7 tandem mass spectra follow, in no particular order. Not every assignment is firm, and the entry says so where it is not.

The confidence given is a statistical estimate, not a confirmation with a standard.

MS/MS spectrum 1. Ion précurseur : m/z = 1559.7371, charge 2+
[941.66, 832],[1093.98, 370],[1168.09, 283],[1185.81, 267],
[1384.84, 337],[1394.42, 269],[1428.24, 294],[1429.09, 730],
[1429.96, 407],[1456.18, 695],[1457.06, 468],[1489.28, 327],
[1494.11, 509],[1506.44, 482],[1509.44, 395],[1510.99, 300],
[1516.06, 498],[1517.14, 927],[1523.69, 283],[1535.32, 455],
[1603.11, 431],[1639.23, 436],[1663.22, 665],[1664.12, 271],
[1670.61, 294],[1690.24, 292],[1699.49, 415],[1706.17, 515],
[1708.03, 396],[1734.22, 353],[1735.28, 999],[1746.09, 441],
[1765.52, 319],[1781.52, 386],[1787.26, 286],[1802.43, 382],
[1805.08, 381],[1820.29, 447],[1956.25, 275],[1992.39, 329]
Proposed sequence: NVENYHAEVEQAAFSPGSFVPGIEASPDR with an M+1 precursor [90%]
Monoisotopic mass: 3116.4476 Da
Precursor neutral mass: 3117.460 Da (M+1 peak)
Order taken from the database: N1-E10, P16-V20, P21-R29
Explained peaks:
[941.66, 832] (y9),[1093.98, 370] (?),[1168.09, 283] (?),[1185.81, 267] (b10),
[1384.84, 337] (b12),[1394.42, 269] (?),[1428.24, 294] (?),[1429.09, 730] (y14),
[1429.96, 407] (y14 M+1),[1456.18, 695] (?),[1457.06, 468] (?),[1489.28, 327] (?),
[1494.11, 509] (?),[1506.44, 482] (?),[1509.44, 395] (?),[1510.99, 300] (?),
[1516.06, 498] (y15),[1517.14, 927] (?),[1523.69, 283] (?),[1535.32, 455] (?),
[1603.11, 431] (b14),[1639.23, 436] (?),[1663.22, 665] (y16),[1664.12, 271] (y16 M+1),
[1670.61, 294] (?),[1690.24, 292] (b15),[1699.49, 415] (?),[1706.17, 515] (?),
[1708.03, 396] (?),[1734.22, 353] (y17),[1735.28, 999] (?),[1746.09, 441] (?),
[1765.52, 319] (?),[1781.52, 386] (?),[1787.26, 286] (b16 or y18-H2O),[1802.43, 382] (?),
[1805.08, 381] (y18),[1820.29, 447] (?),[1956.25, 275] (?),[1992.39, 329] (?)

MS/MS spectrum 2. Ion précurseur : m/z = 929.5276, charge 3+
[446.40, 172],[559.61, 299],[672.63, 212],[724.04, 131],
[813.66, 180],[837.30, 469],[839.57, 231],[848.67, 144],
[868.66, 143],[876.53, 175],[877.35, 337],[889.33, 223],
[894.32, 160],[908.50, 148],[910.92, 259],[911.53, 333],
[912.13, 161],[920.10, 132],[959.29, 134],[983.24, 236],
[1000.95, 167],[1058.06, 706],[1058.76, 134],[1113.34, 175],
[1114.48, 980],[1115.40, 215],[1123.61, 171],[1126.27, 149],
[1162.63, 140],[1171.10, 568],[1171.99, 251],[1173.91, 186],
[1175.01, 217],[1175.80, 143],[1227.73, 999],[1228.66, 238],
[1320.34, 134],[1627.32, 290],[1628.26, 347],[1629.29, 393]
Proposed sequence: IVFLGSQVDDVSADLIISQLLLLDAK with an M+1 precursor [60%]; alternatively IVFLGSQ[+0.9840]VDDVSADLIISQLLLLDAK [30%]
The 1 Da shift has two readings: isotope or deamidation.
Precursor neutral mass: 2785.561 Da (M+1 peak)
Explained peaks (best match):
[446.40, 172] (y4),[559.61, 299] (y5),[672.63, 212] (y6),[724.04, 131] (b14 2+),
[813.66, 180] (?),[837.30, 469] (b16 2+),[839.57, 231] (?),[848.67, 144] (?),
[868.66, 143] (?),[876.53, 175] (?),[877.35, 337] (?),[889.33, 223] (?),
[894.32, 160] (?),[908.50, 148] (?),[910.92, 259] (?),[911.53, 333] (?),
[912.13, 161] (?),[920.10, 132] (?),[959.29, 134] (?),[983.24, 236] (?),
[1000.95, 167] (y9 or b19 2+),[1058.06, 706] (b20 2+),[1058.76, 134] (?),[1113.34, 175] (?),
[1114.48, 980] (b21 2+),[1115.40, 215] (?),[1123.61, 171] (?),[1126.27, 149] (?),
[1162.63, 140] (?),[1171.10, 568] (b22 2+),[1171.99, 251] (?),[1173.91, 186] (b11),
[1175.01, 217] (?),[1175.80, 143] (?),[1227.73, 999] (?),[1228.66, 238] (?),
[1320.34, 134] (b25 2+),[1627.32, 290] (?),[1628.26, 347] (?),[1629.29, 393] (?)

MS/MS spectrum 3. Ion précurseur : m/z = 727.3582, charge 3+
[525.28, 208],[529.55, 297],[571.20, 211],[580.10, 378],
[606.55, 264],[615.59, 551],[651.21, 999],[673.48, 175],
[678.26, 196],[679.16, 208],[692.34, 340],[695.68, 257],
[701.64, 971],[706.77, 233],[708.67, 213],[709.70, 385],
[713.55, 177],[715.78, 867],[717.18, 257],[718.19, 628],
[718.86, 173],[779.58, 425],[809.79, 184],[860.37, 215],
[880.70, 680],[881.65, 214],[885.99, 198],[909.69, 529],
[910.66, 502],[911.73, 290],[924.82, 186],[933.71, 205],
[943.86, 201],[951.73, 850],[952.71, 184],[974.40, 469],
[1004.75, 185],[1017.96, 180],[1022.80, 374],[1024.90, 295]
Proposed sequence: KKDQEQ[+0.9840]AEVTAATSETEVSK [45%]; alternatively KKDQ[+0.9840]EQAEVTAATSETEVSK [45%]
The site of the modification is ambiguous.
Precursor neutral mass: 2179.053 Da
Explained peaks (best match):
[525.28, 208] (?),[529.55, 297] (b9 2+),[571.20, 211] (b10-H2O 2+),[580.10, 378] (b10 2+),
[606.55, 264] (b11-H2O 2+),[615.59, 551] (b11 2+),[651.21, 999] (b12 2+),[673.48, 175] (?),
[678.26, 196] (?),[679.16, 208] (?),[692.34, 340] (y6),[695.68, 257] (?),
[701.64, 971] (b13 2+),[706.77, 233] (?),[708.67, 213] (?),[709.70, 385] (?),
[713.55, 177] (?),[715.78, 867] (?),[717.18, 257] (?),[718.19, 628] (?),
[718.86, 173] (?),[779.58, 425] (y7),[809.79, 184] (b15 2+),[860.37, 215] (b16 2+),
[880.70, 680] (y8),[881.65, 214] (y8 M+1),[885.99, 198] (?),[909.69, 529] (?),
[910.66, 502] (?),[911.73, 290] (?),[924.82, 186] (b17 2+),[933.71, 205] (y9-H2O),
[943.86, 201] (?),[951.73, 850] (y9),[952.71, 184] (y9 M+1),[974.40, 469] (b18 2+),
[1004.75, 185] (?),[1017.96, 180] (b19 2+ or y19-H2O 2+),[1022.80, 374] (y10),[1024.90, 295] (?)

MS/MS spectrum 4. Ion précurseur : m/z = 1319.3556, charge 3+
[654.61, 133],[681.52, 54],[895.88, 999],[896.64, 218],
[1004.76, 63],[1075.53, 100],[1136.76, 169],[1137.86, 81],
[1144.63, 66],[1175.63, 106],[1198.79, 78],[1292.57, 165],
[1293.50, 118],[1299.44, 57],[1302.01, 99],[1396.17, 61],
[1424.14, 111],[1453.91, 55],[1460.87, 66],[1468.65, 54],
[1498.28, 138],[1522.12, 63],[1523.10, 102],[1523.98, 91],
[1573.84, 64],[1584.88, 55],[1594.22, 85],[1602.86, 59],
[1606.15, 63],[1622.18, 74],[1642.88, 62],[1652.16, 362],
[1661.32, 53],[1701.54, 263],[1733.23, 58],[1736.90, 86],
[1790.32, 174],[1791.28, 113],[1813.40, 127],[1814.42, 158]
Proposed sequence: DGVIVAPPLVTETTQ[+0.9840]VEEDTAPPEDLELWGVPLLPSK [40%]
Precursor neutral mass: 3955.045 Da
Explained peaks:
[654.61, 133] (y6),[681.52, 54] (?),[895.88, 999] (y16 2+),[896.64, 218] (?),
[1004.76, 63] (?),[1075.53, 100] (b21-H2O 2+),[1136.76, 169] (?),[1137.86, 81] (?),
[1144.63, 66] (?),[1175.63, 106] (?),[1198.79, 78] (?),[1292.57, 165] (?),
[1293.50, 118] (?),[1299.44, 57] (?),[1302.01, 99] (?),[1396.17, 61] (?),
[1424.14, 111] (?),[1453.91, 55] (?),[1460.87, 66] (?),[1468.65, 54] (?),
[1498.28, 138] (y27 2+),[1522.12, 63] (?),[1523.10, 102] (b15),[1523.98, 91] (b15 M+1),
[1573.84, 64] (?),[1584.88, 55] (?),[1594.22, 85] (?),[1602.86, 59] (?),
[1606.15, 63] (?),[1622.18, 74] (b16),[1642.88, 62] (?),[1652.16, 362] (b31 2+),
[1661.32, 53] (?),[1701.54, 263] (y31 2+),[1733.23, 58] (b17-H2O),[1736.90, 86] (y32 2+),
[1790.32, 174] (y16),[1791.28, 113] (y16 M+1),[1813.40, 127] (?),[1814.42, 158] (?)

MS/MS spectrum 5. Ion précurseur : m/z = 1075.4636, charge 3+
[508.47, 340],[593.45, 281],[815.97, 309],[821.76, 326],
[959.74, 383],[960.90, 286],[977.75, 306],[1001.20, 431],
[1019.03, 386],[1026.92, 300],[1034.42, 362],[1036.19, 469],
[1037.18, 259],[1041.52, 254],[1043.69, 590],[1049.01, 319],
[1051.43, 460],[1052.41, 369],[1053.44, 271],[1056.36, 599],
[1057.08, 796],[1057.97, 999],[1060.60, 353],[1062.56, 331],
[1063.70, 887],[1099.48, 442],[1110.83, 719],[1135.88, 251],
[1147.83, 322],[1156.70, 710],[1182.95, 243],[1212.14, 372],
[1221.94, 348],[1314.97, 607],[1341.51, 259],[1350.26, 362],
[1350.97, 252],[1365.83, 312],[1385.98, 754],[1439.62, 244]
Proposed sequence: EPEVAAGQMN[+0.9840]GKDETTAEGTEEQEVDDTSR [50%]; alternatively EPEVAAGQMNGKDETTAEGTEEQ[+0.9840]EVDDTSR [30%]
The site of the modification is ambiguous.
Precursor neutral mass: 3223.369 Da
Explained peaks (best match):
[508.47, 340] (?),[593.45, 281] (y5),[815.97, 309] (?),[821.76, 326] (?),
[959.74, 383] (?),[960.90, 286] (?),[977.75, 306] (?),[1001.20, 431] (?),
[1019.03, 386] (?),[1026.92, 300] (?),[1034.42, 362] (?),[1036.19, 469] (?),
[1037.18, 259] (?),[1041.52, 254] (?),[1043.69, 590] (?),[1049.01, 319] (?),
[1051.43, 460] (?),[1052.41, 369] (?),[1053.44, 271] (?),[1056.36, 599] (?),
[1057.08, 796] (?),[1057.97, 999] (?),[1060.60, 353] (?),[1062.56, 331] (?),
[1063.70, 887] (?),[1099.48, 442] (?),[1110.83, 719] (?),[1135.88, 251] (?),
[1147.83, 322] (?),[1156.70, 710] (y21 2+),[1182.95, 243] (?),[1212.14, 372] (?),
[1221.94, 348] (y22 2+),[1314.97, 607] (y24 2+),[1341.51, 259] (y25-NH3 2+ or y25-H2O 2+),[1350.26, 362] (y25 2+),
[1350.97, 252] (?),[1365.83, 312] (?),[1385.98, 754] (y26 2+),[1439.62, 244] (b14-H2O)

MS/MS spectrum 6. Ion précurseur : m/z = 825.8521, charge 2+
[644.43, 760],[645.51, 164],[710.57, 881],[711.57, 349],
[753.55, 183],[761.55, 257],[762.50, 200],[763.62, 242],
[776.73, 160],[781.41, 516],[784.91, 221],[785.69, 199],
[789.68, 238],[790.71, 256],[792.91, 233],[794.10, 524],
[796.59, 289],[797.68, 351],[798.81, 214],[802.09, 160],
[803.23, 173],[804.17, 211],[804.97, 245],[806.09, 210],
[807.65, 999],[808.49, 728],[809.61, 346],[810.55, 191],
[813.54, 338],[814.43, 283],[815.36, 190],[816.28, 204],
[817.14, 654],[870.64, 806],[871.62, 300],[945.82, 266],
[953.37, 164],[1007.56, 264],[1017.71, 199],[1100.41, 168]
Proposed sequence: AGTGW[+31.9898]EM[+15.9949]PEPGDEVK [35%]
Precursor neutral mass: 1649.690 Da
Explained peaks:
[644.43, 760] (y6),[645.51, 164] (y6 M+1),[710.57, 881] (?),[711.57, 349] (?),
[753.55, 183] (?),[761.55, 257] (?),[762.50, 200] (?),[763.62, 242] (?),
[776.73, 160] (?),[781.41, 516] (b7),[784.91, 221] (?),[785.69, 199] (?),
[789.68, 238] (?),[790.71, 256] (y14 2+),[792.91, 233] (?),[794.10, 524] (?),
[796.59, 289] (?),[797.68, 351] (?),[798.81, 214] (?),[802.09, 160] (?),
[803.23, 173] (?),[804.17, 211] (?),[804.97, 245] (?),[806.09, 210] (?),
[807.65, 999] (?),[808.49, 728] (?),[809.61, 346] (?),[810.55, 191] (?),
[813.54, 338] (?),[814.43, 283] (?),[815.36, 190] (?),[816.28, 204] (?),
[817.14, 654] (prec-H2O 2+),[870.64, 806] (y8),[871.62, 300] (y8 M+1),[945.82, 266] (?),
[953.37, 164] (?),[1007.56, 264] (b9),[1017.71, 199] (y9),[1100.41, 168] (?)

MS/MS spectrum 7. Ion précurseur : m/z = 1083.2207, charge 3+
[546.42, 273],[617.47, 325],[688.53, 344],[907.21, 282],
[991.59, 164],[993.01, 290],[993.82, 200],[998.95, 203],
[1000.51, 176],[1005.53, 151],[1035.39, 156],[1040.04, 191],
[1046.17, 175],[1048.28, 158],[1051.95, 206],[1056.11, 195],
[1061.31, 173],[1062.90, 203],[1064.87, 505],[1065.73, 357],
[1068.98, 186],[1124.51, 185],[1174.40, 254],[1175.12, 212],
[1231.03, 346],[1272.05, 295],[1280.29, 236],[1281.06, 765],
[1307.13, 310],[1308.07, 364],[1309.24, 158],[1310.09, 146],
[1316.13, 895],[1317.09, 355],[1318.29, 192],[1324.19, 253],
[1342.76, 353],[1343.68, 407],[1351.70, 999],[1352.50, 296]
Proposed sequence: HFNPIQTQVFTVLYNTDDNVLVAAPTGSGK with an M+1 precursor [65%]; alternatively HFNPIQTQVFTVLYN[+0.9840]TDDNVLVAAPTGSGK [10%]
The 1 Da shift has two readings: isotope or deamidation.
Precursor neutral mass: 3246.640 Da (M+1 peak)
Explained peaks (best match):
[546.42, 273] (y6),[617.47, 325] (y7),[688.53, 344] (y8),[907.21, 282] (?),
[991.59, 164] (?),[993.01, 290] (?),[993.82, 200] (?),[998.95, 203] (?),
[1000.51, 176] (?),[1005.53, 151] (?),[1035.39, 156] (?),[1040.04, 191] (?),
[1046.17, 175] (?),[1048.28, 158] (?),[1051.95, 206] (?),[1056.11, 195] (?),
[1061.31, 173] (?),[1062.90, 203] (?),[1064.87, 505] (?),[1065.73, 357] (?),
[1068.98, 186] (?),[1124.51, 185] (b19 2+),[1174.40, 254] (b20 2+),[1175.12, 212] (?),
[1231.03, 346] (b21 2+),[1272.05, 295] (?),[1280.29, 236] (b22 2+),[1281.06, 765] (?),
[1307.13, 310] (?),[1308.07, 364] (?),[1309.24, 158] (?),[1310.09, 146] (?),
[1316.13, 895] (b23 2+),[1317.09, 355] (?),[1318.29, 192] (?),[1324.19, 253] (?),
[1342.76, 353] (?),[1343.68, 407] (y14),[1351.70, 999] (?),[1352.50, 296] (?)

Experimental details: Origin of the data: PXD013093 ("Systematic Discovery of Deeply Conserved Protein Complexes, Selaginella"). This sample is of Selaginella moellendorffii origin. Proteins were subjected to digestion with trypsin. Acquisition instrument: Orbitrap Fusion Lumos. Low-resolution MS/MS; allow 0.5 m/z on fragment masses.